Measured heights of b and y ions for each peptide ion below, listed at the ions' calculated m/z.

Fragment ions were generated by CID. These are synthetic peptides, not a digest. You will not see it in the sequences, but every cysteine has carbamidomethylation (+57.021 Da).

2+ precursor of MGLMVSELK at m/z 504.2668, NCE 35
147.113 30 y1
189.069 250 b2
260.197 120 y2
288.174 20 y5^2
302.153 500 b3
389.239 90 y3
410.236 140 y7^2
433.194 220 b4
438.747 110 y8^2
476.271 999 y4
532.262 230 b5
575.340 769 y5
619.294 40 b6
706.380 969 y6
748.337 90 b7
819.464 360 y7
861.421 110 b8
876.486 759 y8

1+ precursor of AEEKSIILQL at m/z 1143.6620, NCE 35
330.130 10 b3
458.225 80 b4
545.257 70 b5
599.413 10 y5
658.341 270 b6
686.445 20 y6
771.425 719 b7
814.540 80 y7
884.509 909 b8
943.582 260 y8
1012.567 999 b9

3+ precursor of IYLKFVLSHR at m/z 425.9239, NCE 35
175.119 30 y1
200.109 20 y3^2
256.651 30 y4^2
277.155 120 b2
312.178 50 y2
379.719 20 y6^2
382.739 30 b6^2
390.239 20 b3
399.210 200 y3
439.281 10 b7^2
443.767 90 y7^2
500.309 999 y8^2
512.294 100 y4
518.334 10 b4
551.326 20 b9^2
581.840 679 y9^2
611.362 40 y5
758.431 40 y6
764.471 80 b6

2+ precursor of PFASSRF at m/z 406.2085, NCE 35
166.086 20 y1
245.128 340 b2
316.166 110 b3
323.669 80 b6^2
357.682 40 y6^2
496.251 200 y4
567.289 999 y5
714.357 200 y6

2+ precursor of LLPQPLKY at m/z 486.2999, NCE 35
182.081 40 y1
227.175 170 b2
310.176 20 y2
373.216 999 y6^2
395.763 10 b7^2
429.758 10 y7^2
452.287 20 b4
520.313 60 y4
662.424 20 b6
745.424 539 y6
790.519 40 b7

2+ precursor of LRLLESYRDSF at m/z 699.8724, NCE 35
253.118 110 y2
270.192 60 b2
383.277 30 b3
496.361 70 b4
508.738 10 y8^2
516.303 140 b8^2
524.246 40 y4
565.280 70 y9^2
573.817 999 b9^2
617.333 80 b10^2
625.403 300 b5
643.330 70 y10^2
687.310 30 y5
712.435 40 b6
774.342 330 y6
875.499 90 b7
903.384 140 y7
1016.468 120 y8
1129.552 290 y9

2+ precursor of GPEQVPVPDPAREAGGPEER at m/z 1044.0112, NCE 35
304.162 20 y2
412.183 20 b4
511.251 90 b5
530.257 10 y4
584.789 190 y11^2
587.278 20 y5
608.304 10 b6
644.300 10 y6
690.829 20 y13^2
707.372 70 b7
715.337 90 y7
788.889 40 y15^2
838.424 20 y16^2
844.380 30 y8
902.453 100 y17^2
919.452 260 b9
966.974 120 y18^2
1000.481 10 y9
1168.571 999 y11
1243.643 20 b12
1372.686 60 b13
1380.650 20 y13
1443.723 10 b14
1500.744 20 b15
1557.766 10 b16
1576.771 20 y15
1783.861 50 b18
1912.904 40 b19

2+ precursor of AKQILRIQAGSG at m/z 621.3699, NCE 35
200.139 160 b2
220.093 10 y3
291.130 60 y4
328.198 180 b3
344.690 20 y7^2
355.737 40 b6^2
401.233 110 y8^2
412.279 60 b7^2
419.188 100 y5
441.282 210 b4
476.309 260 b8^2
511.827 500 b9^2
521.804 100 y10^2
532.273 260 y6
540.338 490 b10^2
554.366 480 b5
583.854 829 b11^2
585.851 210 y11^2
688.374 519 y7
710.467 340 b6
801.458 789 y8
823.551 460 b7
914.542 679 y9
951.610 500 b8
1022.647 50 b9
1042.600 999 y10
1079.668 30 b10

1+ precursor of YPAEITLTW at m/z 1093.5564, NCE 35
332.160 13 b3
419.229 13 y3
461.203 221 b4
520.277 13 y4
574.287 493 b5
633.361 26 y5
675.335 402 b6
762.403 26 y6
788.419 999 b7
889.467 636 b8
930.493 39 y8

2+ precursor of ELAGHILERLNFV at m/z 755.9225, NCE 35
265.155 13 y2
379.198 27 y3
492.282 27 y4
502.300 27 y8^2
508.251 146 b5
510.285 27 b9^2
566.827 67 b10^2
570.830 67 y9^2
599.341 80 y10^2
621.336 599 b6
623.849 466 b11^2
634.859 186 y11^2
648.383 146 y5
691.401 93 y12^2
697.383 999 b12^2
734.420 107 b7
777.425 133 y6
863.462 53 b8
890.509 333 y7
1003.594 173 y8
1019.563 40 b9
1132.647 80 b10
1140.652 27 y9
1197.674 40 y10
1246.690 13 b11
1268.711 27 y11